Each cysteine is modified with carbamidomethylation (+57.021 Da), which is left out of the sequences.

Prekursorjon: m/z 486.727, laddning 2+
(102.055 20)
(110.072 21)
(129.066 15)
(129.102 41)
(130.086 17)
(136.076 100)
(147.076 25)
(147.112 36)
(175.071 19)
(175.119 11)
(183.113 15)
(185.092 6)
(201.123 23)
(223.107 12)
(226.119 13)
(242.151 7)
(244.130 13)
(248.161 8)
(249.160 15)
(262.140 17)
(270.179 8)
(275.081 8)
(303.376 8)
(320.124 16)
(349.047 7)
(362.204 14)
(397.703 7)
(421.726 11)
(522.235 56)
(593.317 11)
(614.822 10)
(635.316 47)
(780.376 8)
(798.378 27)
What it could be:
* SSYLCNTK (near certain, 99%)
Mods: only the fixed ones | Calculated mass: 971.4382 Da | Explained intensity: 63% | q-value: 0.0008 | Residues whose order the peaks leave open: none
Peak annotations: 136.076 (immonium Y); 522.235 (y4); 635.316 (y5); 129.102 (y1-H2O); 147.112 (y1); 798.378 (y6); 147.076 (a2); 175.071 (b2); 130.086 (y1-NH3); 320.124 (b3-H2O); 362.204 (y3); 248.161 (y2); 275.081 (int CN); 780.376 (y6-H2O)

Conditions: Cleaved with trypsin. MS instrument: Q Exactive | fragmentation: HCD.